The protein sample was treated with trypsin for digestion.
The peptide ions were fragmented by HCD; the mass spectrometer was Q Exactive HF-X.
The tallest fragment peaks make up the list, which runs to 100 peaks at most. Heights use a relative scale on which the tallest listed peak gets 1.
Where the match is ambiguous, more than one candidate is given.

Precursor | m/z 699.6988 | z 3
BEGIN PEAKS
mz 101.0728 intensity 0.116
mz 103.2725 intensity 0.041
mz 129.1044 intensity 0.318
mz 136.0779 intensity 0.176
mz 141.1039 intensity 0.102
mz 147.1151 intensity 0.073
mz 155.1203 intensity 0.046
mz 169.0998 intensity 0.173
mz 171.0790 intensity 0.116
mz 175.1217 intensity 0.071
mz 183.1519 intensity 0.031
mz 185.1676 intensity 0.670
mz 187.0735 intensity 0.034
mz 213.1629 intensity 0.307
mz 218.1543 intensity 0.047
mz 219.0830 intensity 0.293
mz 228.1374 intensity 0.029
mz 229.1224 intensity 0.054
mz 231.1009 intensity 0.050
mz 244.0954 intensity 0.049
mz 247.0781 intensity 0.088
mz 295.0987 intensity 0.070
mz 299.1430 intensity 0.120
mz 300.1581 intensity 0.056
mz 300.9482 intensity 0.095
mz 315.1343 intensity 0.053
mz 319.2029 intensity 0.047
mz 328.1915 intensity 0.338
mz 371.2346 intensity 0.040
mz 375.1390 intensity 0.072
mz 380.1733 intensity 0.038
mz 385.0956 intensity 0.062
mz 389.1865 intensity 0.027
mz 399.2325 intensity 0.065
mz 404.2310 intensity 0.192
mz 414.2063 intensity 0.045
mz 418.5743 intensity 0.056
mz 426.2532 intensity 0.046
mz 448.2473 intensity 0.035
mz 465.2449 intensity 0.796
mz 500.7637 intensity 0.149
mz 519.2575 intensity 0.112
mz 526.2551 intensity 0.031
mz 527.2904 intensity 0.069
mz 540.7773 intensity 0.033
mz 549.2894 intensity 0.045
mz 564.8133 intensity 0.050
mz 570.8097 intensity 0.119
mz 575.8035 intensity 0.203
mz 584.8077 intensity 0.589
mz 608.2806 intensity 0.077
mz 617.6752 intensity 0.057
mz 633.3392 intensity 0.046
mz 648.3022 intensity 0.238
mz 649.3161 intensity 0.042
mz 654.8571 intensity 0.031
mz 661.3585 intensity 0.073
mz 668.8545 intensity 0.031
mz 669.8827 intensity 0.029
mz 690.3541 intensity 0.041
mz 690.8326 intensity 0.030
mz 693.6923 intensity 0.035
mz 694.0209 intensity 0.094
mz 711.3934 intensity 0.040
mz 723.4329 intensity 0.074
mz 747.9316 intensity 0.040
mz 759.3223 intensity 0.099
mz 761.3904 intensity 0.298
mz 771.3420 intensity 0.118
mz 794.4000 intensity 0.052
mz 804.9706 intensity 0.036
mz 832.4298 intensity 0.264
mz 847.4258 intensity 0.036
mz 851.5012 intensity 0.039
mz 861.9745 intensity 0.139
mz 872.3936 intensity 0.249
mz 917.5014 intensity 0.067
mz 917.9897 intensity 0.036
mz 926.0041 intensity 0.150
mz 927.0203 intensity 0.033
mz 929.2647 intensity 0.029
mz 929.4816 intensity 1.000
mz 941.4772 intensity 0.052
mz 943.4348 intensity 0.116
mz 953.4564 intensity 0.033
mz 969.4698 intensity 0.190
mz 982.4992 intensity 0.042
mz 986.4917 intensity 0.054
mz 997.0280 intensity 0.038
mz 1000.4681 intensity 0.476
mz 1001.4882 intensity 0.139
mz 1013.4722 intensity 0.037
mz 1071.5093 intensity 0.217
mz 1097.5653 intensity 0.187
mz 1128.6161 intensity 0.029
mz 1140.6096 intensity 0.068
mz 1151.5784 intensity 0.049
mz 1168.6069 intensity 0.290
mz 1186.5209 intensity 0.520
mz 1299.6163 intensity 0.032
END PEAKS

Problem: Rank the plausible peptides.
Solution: DMQNNRPIKAPALEDQTR 0.99

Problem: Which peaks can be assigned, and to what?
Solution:
| m/z | ion |
|---|---|
| 929.4816 | y8 |
| 465.2449 | y8 2+ |
| 584.8077 | b10 2+ |
| 761.3904 | y6 |
| 219.0830 | a2 |
| 1168.6069 | b10 |
| 832.4298 | y7 |
| 648.3022 | y5 |
| 575.8035 | b10-H2O 2+ |
| 404.2310 | y3 |
| 969.4698 | b8 |
| 1097.5653 | b9 |
| 169.0998 | internal AP |
| 926.0041 | y16 2+ |
| 500.7637 | y9 2+ |
| 861.9745 | y15 2+ |
| 101.0728 | immonium Q |
| 519.2575 | y4 |
| 141.1039 | internal AP-CO |
| 759.3223 | b6 |
| 694.0209 | precursor-NH3 3+ |
| 247.0781 | b2 |
| 661.3585 | y17 3+ |
| 375.1390 | b3 |
| 175.1217 | y1 |
| 1140.6096 | a10 |
| 917.5014 | y16-NH3 2+ |
| 617.6752 | y16 3+ |
| 941.4772 | a8 |
| 564.8133 | y10 2+ |
| 1151.5784 | b10-NH3 |
| 244.0954 | internal DQ |
| 633.3392 | b11 2+ |
| 549.2894 | b9 2+ |
| 982.4992 | y9-H2O |
| 747.9316 | y13 2+ |
| 380.1733 | b6 2+ |
| 847.4258 | b15 2+ |
| 693.6923 | precursor-H2O 3+ |
| 540.7773 | b9-NH3 2+ |
| 526.2551 | internal PALED |
| 668.8545 | b12 2+ |
| 1128.6161 | y10 |
| 669.8827 | y12 2+ |
Further peaks fit a co-eluting peptide: VLDAGATYC(cam)ETAK (2+, m/z 699.84): y1 147.1151, b2 213.1629, y2 218.1543, y3 319.2029, b3 328.1915, b4 399.2325, y4 448.2473, b6 527.2904, y5 608.2806, y6 771.3420, y7 872.3936, y8 943.4348, y11 1186.5209